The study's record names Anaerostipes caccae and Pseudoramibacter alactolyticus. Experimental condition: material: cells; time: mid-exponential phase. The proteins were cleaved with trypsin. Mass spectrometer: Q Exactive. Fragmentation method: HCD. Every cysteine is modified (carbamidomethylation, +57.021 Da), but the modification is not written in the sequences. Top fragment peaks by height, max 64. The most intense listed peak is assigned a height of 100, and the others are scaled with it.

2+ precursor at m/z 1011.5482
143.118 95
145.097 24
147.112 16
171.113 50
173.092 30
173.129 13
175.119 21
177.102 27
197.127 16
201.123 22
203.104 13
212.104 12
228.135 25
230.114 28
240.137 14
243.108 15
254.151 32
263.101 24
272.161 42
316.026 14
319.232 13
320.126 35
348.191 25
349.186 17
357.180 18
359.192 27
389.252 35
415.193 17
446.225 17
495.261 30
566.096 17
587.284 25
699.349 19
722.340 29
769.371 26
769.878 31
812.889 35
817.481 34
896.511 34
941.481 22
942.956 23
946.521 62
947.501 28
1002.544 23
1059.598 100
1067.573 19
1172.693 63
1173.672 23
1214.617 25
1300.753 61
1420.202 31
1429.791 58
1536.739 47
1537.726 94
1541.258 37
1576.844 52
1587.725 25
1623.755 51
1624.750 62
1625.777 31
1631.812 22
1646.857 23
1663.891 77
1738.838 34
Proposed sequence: TEKSFEQLLEESLVTIR
ID confidence: 99%
Alternatives: n/a
Modified residues: none | Calculated mass: 2021.0681 Da | Precursor error: +6.8 ppm | Explained intensity: 35% | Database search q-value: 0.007 | Protein: 4-hydroxy-3-methylbut-2-enyl diphosphate reductase (ispH, B0MJ43) | Residues: 277-293 | Neutral mass: 2021.082 Da
Interpreted peaks: 175.119 [y1]; 203.104 [a2]; 359.192 [b3]; 389.252 [y3]; 446.225 [b4]; 722.340 [b6]; 817.481 [y7]; 896.511 [y15(2+)]; 946.521 [y8]; 1002.544 [prec-H2O(2+)]; 1059.598 [y9]; 1172.693 [y10]; 1300.753 [y11]; 1429.791 [y12]; 1576.844 [y13]; 1646.857 [y14-NH3]; 1663.891 [y14]